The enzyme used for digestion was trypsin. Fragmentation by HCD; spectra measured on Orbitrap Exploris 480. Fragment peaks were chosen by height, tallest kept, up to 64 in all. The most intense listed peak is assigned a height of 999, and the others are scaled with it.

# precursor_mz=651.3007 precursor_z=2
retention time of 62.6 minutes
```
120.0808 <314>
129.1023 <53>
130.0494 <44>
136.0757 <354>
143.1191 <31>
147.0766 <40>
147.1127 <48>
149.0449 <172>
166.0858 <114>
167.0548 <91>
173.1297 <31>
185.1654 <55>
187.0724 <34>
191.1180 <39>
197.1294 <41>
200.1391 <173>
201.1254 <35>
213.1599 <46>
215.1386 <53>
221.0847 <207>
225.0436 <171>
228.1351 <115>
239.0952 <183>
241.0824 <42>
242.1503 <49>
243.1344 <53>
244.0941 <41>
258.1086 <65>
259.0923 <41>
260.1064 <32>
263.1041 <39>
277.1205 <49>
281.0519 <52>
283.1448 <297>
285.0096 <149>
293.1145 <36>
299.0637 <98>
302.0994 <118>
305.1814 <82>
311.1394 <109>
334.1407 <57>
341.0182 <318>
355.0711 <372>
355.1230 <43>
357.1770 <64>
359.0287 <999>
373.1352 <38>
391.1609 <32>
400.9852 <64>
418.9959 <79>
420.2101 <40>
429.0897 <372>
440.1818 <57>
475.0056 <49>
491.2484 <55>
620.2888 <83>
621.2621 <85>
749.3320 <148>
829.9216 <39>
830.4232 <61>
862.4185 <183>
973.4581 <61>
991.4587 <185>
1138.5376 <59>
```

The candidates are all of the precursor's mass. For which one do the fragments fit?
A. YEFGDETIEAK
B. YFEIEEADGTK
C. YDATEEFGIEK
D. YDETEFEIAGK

B, peptide YFEIEEADGTK.

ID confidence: 99%
Peak annotations: 147.1127 = y1, 305.1814 = y3, 420.2101 = y4, 491.2484 = y5, 620.2888 = y6, 749.3320 = y7, 862.4185 = y8, 991.4587 = y9, 1138.5376 = y10, 311.1394 = b2, 440.1818 = b3, 129.1023 = y1-H2O, 973.4581 = y9-H2O, 283.1448 = a2, 244.0941 = int(ADG), 373.1352 = int(EADG), 120.0808 = imm F, 136.0757 = imm Y